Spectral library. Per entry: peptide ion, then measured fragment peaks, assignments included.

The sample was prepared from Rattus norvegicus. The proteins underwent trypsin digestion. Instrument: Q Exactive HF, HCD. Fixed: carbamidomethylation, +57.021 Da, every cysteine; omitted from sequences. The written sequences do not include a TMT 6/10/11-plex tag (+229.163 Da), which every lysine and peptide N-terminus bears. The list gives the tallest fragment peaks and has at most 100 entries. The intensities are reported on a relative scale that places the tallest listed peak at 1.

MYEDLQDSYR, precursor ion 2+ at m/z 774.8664
101.071 <0.06> <Q immonium>
110.072 <0.19>
112.087 <0.08> <R-NH3 immonium>
115.087 <0.04>
120.081 <0.07>
133.044 <0.05>
136.076 <0.31> <Y immonium>
138.055 <0.05>
158.092 <0.13> <y1-NH3>
173.149 <0.05>
175.119 <0.61> <y1>
175.156 <0.06>
176.160 <0.08>
188.159 <0.06>
217.949 <0.08>
217.973 <0.11>
223.107 <0.05> <internal-SY-CO>
230.171 <0.85> <whole tag>
244.092 <0.05> <internal-QD>
248.181 <0.41>
251.102 <0.04> <internal-SY>
273.212 <0.04>
321.157 <0.15> <y2-NH3>
333.217 <0.18> <a1>
338.182 <0.06> <y2>
361.211 <0.37> <b1>
376.277 <0.23>
386.673 <0.05>
408.186 <0.07> <y3-NH3>
423.724 <0.06>
425.214 <1.00> <y3>
425.265 <0.07>
473.331 <0.13>
496.279 <0.05> <a2>
501.249 <0.08>
505.317 <0.07>
507.740 <0.06>
523.209 <0.05> <y4-NH3>
524.276 <0.15> <b2>
533.254 <0.05>
540.239 <0.04> <y4>
559.817 <0.05>
565.256 <0.08>
567.771 <0.04>
599.765 <0.06>
608.771 <0.06>
624.339 <0.05>
625.318 <0.05> <a3>
629.382 <0.15>
635.281 <0.09>
643.363 <0.09>
644.797 <0.04>
653.316 <0.17> <b3>
667.857 <0.06>
668.297 <0.06> <y5>
669.306 <0.08>
701.312 <0.06>
742.874 <0.07>
744.438 <0.09>
747.443 <0.06>
748.456 <0.04>
753.854 <0.06>
758.421 <0.04>
765.853 <0.09> <parent-H2O^2>
766.349 <0.12> <parent-NH3^2>
768.345 <0.86> <b4>
769.729 <0.06>
781.385 <0.68> <y6>
803.388 <0.20>
842.410 <0.06>
846.444 <0.23>
847.434 <0.07>
853.448 <0.06>
881.431 <0.19> <b5>
896.414 <0.14> <y7>
947.483 <0.09>
950.460 <0.06>
981.491 <0.04> <a6>
1009.488 <0.14> <b6>
1018.519 <0.07>
1025.452 <0.09> <y8>
1026.480 <0.04>
1038.490 <0.06>
1076.510 <0.04>
1083.517 <0.04>
1085.045 <0.04>
1124.513 <0.44> <b7>
1157.531 <0.04>
1188.524 <0.26> <y9>
1189.506 <0.14>
1193.523 <0.05> <b8-H2O>
1211.555 <0.12> <b8>
1212.537 <0.06>
1319.559 <0.12>
1373.576 <0.04>
1374.602 <0.10> <b9>
1375.585 <0.06>
1390.598 <0.14>
1391.589 <0.36>
1392.595 <0.44>
ID confidence: 99%

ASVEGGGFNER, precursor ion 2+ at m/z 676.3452
110.072 <0.04>
112.087 <0.02> <R-NH3 immonium>
120.081 <0.05> <F immonium>
136.076 <0.01>
158.092 <0.02> <y1-NH3>
173.150 <0.02>
175.119 <0.17> <y1>
175.156 <0.02>
176.160 <0.03>
188.160 <0.02>
199.109 <0.01>
216.749 <0.09>
230.171 <0.30> <whole tag>
248.181 <0.08>
269.124 <0.01>
272.173 <0.02>
273.213 <0.07> <a1>
276.167 <0.02>
287.134 <0.02> <y2-NH3>
287.193 <0.02>
289.163 <0.02>
301.208 <0.17> <b1>
302.151 <0.02>
303.224 <0.03>
304.294 <0.02>
317.204 <0.02>
331.218 <0.18>
345.197 <0.03>
358.229 <0.10>
359.213 <0.02>
367.181 <0.02>
376.277 <0.05>
388.240 <0.03> <b2>
392.223 <0.03>
410.233 <0.01>
477.303 <0.10>
485.292 <0.02>
487.310 <0.03> <b3>
501.328 <0.02>
503.751 <0.03>
505.298 <0.21>
511.313 <0.03>
521.264 <0.01>
529.320 <0.17>
547.388 <0.02>
548.340 <0.05>
570.311 <0.01>
576.336 <0.30>
576.440 <0.01>
589.374 <0.01>
597.798 <0.01>
604.370 <0.04>
605.363 <0.06>
612.872 <0.03>
613.395 <0.02>
616.350 <0.04> <b4>
630.378 <0.02>
632.362 <0.07>
633.358 <1.00>
635.873 <0.03>
643.347 <0.01>
643.854 <0.09>
644.851 <0.28>
645.843 <0.02>
648.394 <0.25>
653.836 <0.04>
654.831 <0.01>
655.337 <0.02>
658.395 <0.09>
659.389 <0.01>
663.364 <0.02>
666.854 <0.03>
667.341 <0.06> <parent-H2O^2>
668.821 <0.01>
670.357 <0.01>
673.381 <0.01> <b5>
730.398 <0.01> <b6>
736.343 <0.04> <y7>
787.420 <0.04> <b7>
788.414 <0.02>
806.449 <0.01>
854.964 <0.03>
865.383 <0.03> <y8>
934.494 <0.03> <b8>
965.455 <0.01>
1048.530 <0.02> <b9>
1049.516 <0.01>
1051.486 <0.05> <y10>
1075.525 <0.01>
1122.517 <0.03>
1130.581 <0.01>
1176.556 <0.02>
1177.559 <0.04> <b10>
1180.540 <0.01>
1192.559 <0.02>
1193.570 <0.06>
1194.568 <0.10>
ID confidence: 99%

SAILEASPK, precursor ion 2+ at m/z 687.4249
110.072 <0.07>
119.508 <0.04>
133.061 <0.16>
136.076 <0.14>
153.066 <0.04>
158.092 <0.03>
171.113 <0.05>
173.150 <0.07>
175.119 <0.17>
175.156 <0.06>
176.161 <0.07>
181.097 <0.03>
187.071 <0.07>
188.161 <0.04>
199.109 <0.05>
204.099 <0.10>
217.689 <0.13>
229.167 <0.04>
230.170 <1.00> <whole tag>
236.042 <0.05>
248.181 <0.04>
273.212 <0.37>
278.642 <0.04>
289.208 <0.03> <a1>
300.205 <0.06>
301.208 <0.79>
317.203 <0.16> <b1>
343.255 <0.04>
362.206 <0.03>
376.276 <0.29> <y1>
388.240 <0.22> <b2>
390.199 <0.09>
436.249 <0.18>
442.325 <0.03>
457.771 <0.04>
458.310 <0.47>
473.330 <0.48> <y2>
491.284 <0.05>
499.301 <0.08>
501.324 <0.32> <b3>
507.318 <0.14>
532.762 <0.11>
538.305 <0.16>
556.367 <0.16>
560.362 <0.17> <y3>
569.294 <0.03>
587.430 <0.04>
588.338 <0.05>
600.376 <0.03>
601.295 <0.16>
612.396 <0.08>
614.409 <0.17> <b4>
631.400 <0.21> <y4>
635.373 <0.16>
657.428 <0.05>
659.411 <0.16>
665.913 <0.04>
666.397 <0.06>
672.417 <0.04>
678.426 <0.14> <parent-H2O^2>
678.931 <0.19> <parent-H2O^2 M+1>
679.418 <0.14>
679.890 <0.08>
691.432 <0.04>
719.431 <0.18>
741.433 <0.13>
743.448 <0.23> <b5>
760.441 <0.17> <y5>
764.419 <0.22>
802.463 <0.03>
814.489 <0.16> <b6>
820.479 <0.08>
869.489 <0.10>
873.527 <0.21> <y6>
877.500 <0.08>
889.500 <0.09>
901.526 <0.21> <b7>
916.589 <0.32>
919.495 <0.03>
978.546 <0.06>
986.610 <0.06> <y7>
1000.534 <0.07>
1018.544 <0.03>
1057.647 <0.06> <y8>
1058.635 <0.04>
1074.602 <0.05>
1075.603 <0.88>
1100.538 <0.06>
1144.675 <0.08>
1146.640 <0.15>
1171.572 <0.05>
1195.488 <0.03>
1196.503 <0.04>
1199.757 <0.03>
1201.687 <0.03>
1215.736 <0.10>
1216.733 <0.25>
1217.701 <0.37>
1218.689 <0.46>
1221.686 <0.15>
ID confidence: 99%